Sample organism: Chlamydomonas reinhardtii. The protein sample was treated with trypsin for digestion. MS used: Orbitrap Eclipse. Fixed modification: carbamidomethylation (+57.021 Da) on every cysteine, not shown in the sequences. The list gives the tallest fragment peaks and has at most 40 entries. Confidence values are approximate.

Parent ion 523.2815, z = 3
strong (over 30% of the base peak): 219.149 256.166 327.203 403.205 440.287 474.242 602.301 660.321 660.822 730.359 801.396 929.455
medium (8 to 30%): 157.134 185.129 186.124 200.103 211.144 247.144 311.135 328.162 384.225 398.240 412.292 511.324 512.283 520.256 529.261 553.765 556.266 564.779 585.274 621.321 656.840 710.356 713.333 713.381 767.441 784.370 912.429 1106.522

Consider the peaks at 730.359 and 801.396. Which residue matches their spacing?
The spacing comes out at 71.037. That corresponds to alanine (A), residue mass 71.037.

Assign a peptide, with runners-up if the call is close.
AAIALAQQAQQANNR, 0.99

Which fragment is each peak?
403.205 [y3], 474.242 [y4], 602.301 [y5], 730.359 [y6], 801.396 [y7], 929.455 [y8], 529.261 [y9^2+], 564.779 [y10^2+], 621.321 [y11^2+], 656.840 [y12^2+], 713.381 [y13^2+], 256.166 [b3], 327.203 [b4], 440.287 [b5], 511.324 [b6], 767.441 [b8], 585.274 [y5-17], 713.333 [y6-17], 784.370 [y7-17], 912.429 [y8-17], 556.266 [y10-17^2+], 412.292 [a5], 157.134 [internal AI-28], 185.129 [internal AI], 200.103 [internal AQ], 328.162 [internal AQQ], 384.225 [internal ALAQ]

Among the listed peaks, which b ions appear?
b3, b4, b5, b6 and b8.